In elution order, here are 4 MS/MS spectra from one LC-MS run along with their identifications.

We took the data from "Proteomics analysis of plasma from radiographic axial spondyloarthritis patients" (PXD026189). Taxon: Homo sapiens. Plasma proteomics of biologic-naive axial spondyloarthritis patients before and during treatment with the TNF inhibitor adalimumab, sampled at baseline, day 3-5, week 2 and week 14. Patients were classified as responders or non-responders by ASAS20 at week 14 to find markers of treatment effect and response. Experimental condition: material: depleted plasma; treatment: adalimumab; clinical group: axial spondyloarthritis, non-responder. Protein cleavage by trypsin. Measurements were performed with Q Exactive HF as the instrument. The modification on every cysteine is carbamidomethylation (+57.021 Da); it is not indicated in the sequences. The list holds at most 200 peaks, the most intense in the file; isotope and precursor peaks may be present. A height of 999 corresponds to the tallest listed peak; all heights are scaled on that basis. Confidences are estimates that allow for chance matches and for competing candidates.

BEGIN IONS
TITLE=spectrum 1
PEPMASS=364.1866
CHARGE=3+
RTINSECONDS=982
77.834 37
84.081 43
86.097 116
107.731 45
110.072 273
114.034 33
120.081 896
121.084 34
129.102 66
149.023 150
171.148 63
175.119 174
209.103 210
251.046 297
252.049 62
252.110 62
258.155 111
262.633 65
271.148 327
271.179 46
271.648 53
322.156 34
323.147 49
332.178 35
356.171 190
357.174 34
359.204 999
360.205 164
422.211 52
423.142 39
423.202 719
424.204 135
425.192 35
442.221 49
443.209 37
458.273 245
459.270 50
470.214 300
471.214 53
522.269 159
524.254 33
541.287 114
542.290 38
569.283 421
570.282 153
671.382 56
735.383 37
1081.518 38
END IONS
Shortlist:
* FAHNVVTM[Oxidation]R | 0.99
Marked peaks: 110.072 Imm-H | 120.081 Imm-F | 121.084 Imm-F 13C | 175.119 y1+ | 209.103 AH internal | 252.110 HN internal | 258.155 y2-CH4SO+ | 322.156 y2+ | 323.147 AHN internal | 356.171 b3+ | 357.174 b3+ 13C | 359.204 y3-CH4SO+ | 360.205 y3-CH4SO+ 13C | 422.211 AHNV internal | 423.202 y3+ | 424.204 y3+ 13C | 442.221 a4+ | 458.273 y4-CH4SO+ | 470.214 b4+ | 471.214 b4+ 13C | 522.269 y4+ | 541.287 a5+ | 542.290 a5+ 13C | 569.283 b5+ | 570.282 b5+ 13C | 671.382 y6-CH4SO+ | 735.383 y6+

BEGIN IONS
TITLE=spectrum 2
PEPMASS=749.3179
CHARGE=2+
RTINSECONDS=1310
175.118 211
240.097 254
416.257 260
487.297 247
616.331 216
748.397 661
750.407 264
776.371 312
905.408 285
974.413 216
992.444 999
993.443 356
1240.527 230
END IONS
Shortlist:
* EQTM[Oxidation]SECEAGALR | 0.99
Marked peaks: 175.118 y1+ | 240.097 b2-H2O+ | 416.257 y4+ | 487.297 y5+ | 616.331 y6+ | 776.371 y7+ | 905.408 y8+ | 992.444 y9+ | 993.443 y9+ 13C | 1240.527 y11+

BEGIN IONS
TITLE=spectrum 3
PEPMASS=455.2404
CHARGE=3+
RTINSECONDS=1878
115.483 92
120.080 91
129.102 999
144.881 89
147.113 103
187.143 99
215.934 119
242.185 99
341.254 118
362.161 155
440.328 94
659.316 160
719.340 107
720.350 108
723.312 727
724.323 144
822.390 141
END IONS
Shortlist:
* KVLVSGGHM[Oxidation]EYK | 0.90
Marked peaks: 129.102 y1-H2O+ | 147.113 y1+ | 341.254 b3+ | 362.161 y5++ | 440.328 b4+ | 659.316 y5-CH4SO+ | 723.312 y5+

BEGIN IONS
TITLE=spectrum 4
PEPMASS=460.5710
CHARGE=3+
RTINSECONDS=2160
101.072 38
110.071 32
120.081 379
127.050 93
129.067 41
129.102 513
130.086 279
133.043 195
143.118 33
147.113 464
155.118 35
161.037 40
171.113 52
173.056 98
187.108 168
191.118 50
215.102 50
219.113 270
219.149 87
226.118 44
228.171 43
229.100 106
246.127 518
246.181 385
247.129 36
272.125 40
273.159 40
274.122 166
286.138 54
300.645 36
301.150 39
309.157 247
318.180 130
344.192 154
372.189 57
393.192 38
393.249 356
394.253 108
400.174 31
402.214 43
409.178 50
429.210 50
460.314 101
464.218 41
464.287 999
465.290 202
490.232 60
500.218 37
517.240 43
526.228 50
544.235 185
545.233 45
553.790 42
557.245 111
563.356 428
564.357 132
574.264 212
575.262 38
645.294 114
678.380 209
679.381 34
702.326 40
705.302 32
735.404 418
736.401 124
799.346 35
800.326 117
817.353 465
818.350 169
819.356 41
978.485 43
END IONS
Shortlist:
* CLKDGAGDVAFVK | 0.99
Marked peaks: 101.072 GA-CO internal | 120.081 Imm-F | 129.067 GA internal | 129.102 y1-H2O+ | 130.086 y1-NH3+ | 133.043 a1+ | 143.118 VA-CO internal | 147.113 y1+ | 171.113 VA internal | 173.056 DG internal | 187.108 DV-CO internal | 191.118 AF-CO internal | 215.102 DV internal | 219.113 AF internal | 228.171 y2-H2O+ | 246.127 a2+ | 246.181 y2+ | 247.129 a2+ 13C | 272.125 GDV internal | 274.122 b2+ | 286.138 DVA internal | 301.150 KDG internal | 318.180 VAF internal | 372.189 KDGA internal | 393.249 y3+ | 394.253 y3+ 13C | 400.174 b8-H2O++ | 402.214 b3+ | 409.178 b8++ | 464.287 y4+ | 465.290 y4+ 13C | 500.218 b4-NH3+ | 517.240 b4+ | 553.790 y11++ | 557.245 b5-NH3+ | 563.356 y5+ | 564.357 y5+ 13C | 574.264 b5+ | 575.262 b5+ 13C | 645.294 b6+ | 678.380 y6+ | 679.381 y6+ 13C | 702.326 b7+ | 735.404 y7+ | 736.401 y7+ 13C | 799.346 b8-H2O+ | 800.326 b8-NH3+ | 817.353 b8+ | 818.350 b8+ 13C | 819.356 b8+ 13C2 | 978.485 y10+